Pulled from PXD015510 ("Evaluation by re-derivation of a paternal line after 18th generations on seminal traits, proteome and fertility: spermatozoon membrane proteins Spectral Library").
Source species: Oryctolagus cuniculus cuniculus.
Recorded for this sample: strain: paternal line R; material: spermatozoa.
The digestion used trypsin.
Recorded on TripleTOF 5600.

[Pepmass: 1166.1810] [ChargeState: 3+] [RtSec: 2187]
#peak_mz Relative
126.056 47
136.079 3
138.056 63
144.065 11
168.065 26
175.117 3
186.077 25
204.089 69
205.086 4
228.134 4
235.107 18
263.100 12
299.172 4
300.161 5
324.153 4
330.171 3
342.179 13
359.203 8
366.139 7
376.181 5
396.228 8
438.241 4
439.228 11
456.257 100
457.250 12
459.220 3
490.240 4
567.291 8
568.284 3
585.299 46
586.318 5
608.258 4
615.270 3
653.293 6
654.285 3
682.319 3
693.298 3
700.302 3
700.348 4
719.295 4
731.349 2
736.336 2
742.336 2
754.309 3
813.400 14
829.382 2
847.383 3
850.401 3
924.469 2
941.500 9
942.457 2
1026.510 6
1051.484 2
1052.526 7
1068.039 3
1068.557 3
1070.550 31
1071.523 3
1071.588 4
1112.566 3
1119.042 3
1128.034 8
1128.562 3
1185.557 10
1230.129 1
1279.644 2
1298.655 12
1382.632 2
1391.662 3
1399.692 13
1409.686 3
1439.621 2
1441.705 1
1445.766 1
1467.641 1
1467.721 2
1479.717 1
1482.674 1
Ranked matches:
1) DFLNYTLDEKLDEPPSR with an N-glycan of about 1445 Da, composition not settled - 0.90
Peak assignments:
| m/z | ion |
|---|---|
| 138.056 | ox HexNAc fragment |
| 144.065 | ox HexNAc fragment |
| 168.065 | ox HexNAc-2H2O |
| 175.117 | y1 |
| 186.077 | ox HexNAc-H2O |
| 204.089 | ox HexNAc |
| 228.134 | internal LN |
| 235.107 | a2 |
| 263.100 | b2 |
| 324.153 | internal EPP |
| 342.179 | y3-NH3 |
| 359.203 | y3 |
| 366.139 | ox HexHexNAc |
| 376.181 | b3 |
| 438.241 | y4-H2O |
| 439.228 | y4-NH3 |
| 456.257 | y4 |
| 567.291 | y5-H2O |
| 568.284 | y5-NH3 |
| 585.299 | y5 |
| 653.293 | b5 |
| 682.319 | y6-H2O |
| 700.348 | y12(2+) |
| 736.336 | b6-H2O |
| 813.400 | y7 |
| 850.401 | b7-NH3 |
| 924.469 | y8-NH3 |
| 941.500 | y8 |
| 1026.510 | Y0(2+) |
| 1052.526 | y9-H2O |
| 1070.550 | y9 |
| 1128.034 | Y1(2+) |
| 1185.557 | y10 |
| 1298.655 | y11 |
| 1399.692 | y12 |
| 1467.721 | b12 |